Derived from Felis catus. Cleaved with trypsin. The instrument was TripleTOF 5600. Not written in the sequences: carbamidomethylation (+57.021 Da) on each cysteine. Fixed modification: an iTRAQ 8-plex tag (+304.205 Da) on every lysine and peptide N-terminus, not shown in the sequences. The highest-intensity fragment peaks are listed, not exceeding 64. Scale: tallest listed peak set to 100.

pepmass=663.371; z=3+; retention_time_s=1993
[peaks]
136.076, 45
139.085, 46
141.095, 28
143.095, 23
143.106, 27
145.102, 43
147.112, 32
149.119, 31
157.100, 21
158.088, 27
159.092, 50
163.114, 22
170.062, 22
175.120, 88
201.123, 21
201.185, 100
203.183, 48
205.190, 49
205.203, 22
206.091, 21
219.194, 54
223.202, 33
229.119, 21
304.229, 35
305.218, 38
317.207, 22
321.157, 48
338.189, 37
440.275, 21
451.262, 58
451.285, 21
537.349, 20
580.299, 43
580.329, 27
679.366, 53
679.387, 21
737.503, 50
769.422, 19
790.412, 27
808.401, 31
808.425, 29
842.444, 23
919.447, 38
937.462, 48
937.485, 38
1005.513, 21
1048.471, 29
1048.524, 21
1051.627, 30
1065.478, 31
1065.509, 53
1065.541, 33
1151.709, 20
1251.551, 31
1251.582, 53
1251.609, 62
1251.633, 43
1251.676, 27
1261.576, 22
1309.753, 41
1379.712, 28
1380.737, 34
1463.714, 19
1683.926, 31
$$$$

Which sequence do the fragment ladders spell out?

The precursor ion at m/z 663.371 carries charge 3+, so its neutral mass is 1987.091 Da.

The y series is read from the C-terminus and starts from water plus a proton (19.018):
y1 175.120: +156.102 = R
y2 338.189: +163.069 = Y
y3 451.262: +113.073 = L/I
y4 580.299: +129.037 = E
y5 679.387: +99.088 = V
y6 808.425: +129.038 = E
y7 937.462: +129.037 = E
y8 1065.509: +128.047 = Q
Step from the final y ion to the whole peptide (MH+): 922.59 = possibly K(+304.21) + W, after taking off the terminal +304.21 (order not shown)

Partial sequence: [922.59]QEEVELYR. Mass does not tell L from I, so L stands for either.

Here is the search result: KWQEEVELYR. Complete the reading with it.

922.59 = (itraq8)-K(itraq8)W (calculated 922.585)
Calculated mass 1987.099 Da; observed 1987.091 Da.

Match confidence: very high
Ions assigned:
| m/z | ion |
|---|---|
| 136.076 | Y immonium |
| 159.092 | W immonium |
| 175.120 | y1 |
| 321.157 | y2-NH3 |
| 338.189 | y2 |
| 451.262 | y3 |
| 580.299 | y4 |
| 679.387 | y5 |
| 737.503 | b1 |
| 769.422 | b7²⁺ |
| 790.412 | y6-H2O |
| 808.425 | y6 |
| 919.447 | y7-H2O |
| 937.462 | y7 |
| 1065.509 | y8 |
| 1251.609 | y9 |
| 1309.753 | b5 |